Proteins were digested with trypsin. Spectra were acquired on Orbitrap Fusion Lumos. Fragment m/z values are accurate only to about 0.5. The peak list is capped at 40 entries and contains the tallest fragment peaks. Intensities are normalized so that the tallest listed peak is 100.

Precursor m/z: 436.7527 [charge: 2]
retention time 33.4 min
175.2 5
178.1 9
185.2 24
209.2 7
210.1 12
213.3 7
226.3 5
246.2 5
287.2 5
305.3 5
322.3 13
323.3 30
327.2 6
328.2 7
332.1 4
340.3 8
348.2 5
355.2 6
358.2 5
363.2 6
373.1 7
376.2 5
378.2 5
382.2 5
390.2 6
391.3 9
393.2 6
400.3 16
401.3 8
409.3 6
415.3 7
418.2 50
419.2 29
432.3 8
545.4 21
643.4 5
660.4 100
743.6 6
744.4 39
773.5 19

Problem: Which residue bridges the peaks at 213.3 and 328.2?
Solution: Spacing 114.9 -> aspartate (D), residue mass 115.0.

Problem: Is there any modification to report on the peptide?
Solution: None to report.

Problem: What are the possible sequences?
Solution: VIDIWAR
Assignment confidence: 99%

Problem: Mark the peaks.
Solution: 175.2 y1, 185.2 a2, 213.3 b2, 246.2 y2, 328.2 b3, 415.3 y3-NH3, 432.3 y3, 545.4 y4, 643.4 y5-NH3, 660.4 y5, 773.5 y6

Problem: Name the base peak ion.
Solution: The identity of the m/z 660.4 peak is y5: the last 5 residues (DIWAR), charge 1+.

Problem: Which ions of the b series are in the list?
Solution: b2 and b3.

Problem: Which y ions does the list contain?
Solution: y1, y2, y3, y4, y5 and y6.

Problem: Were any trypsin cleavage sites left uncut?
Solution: It has none.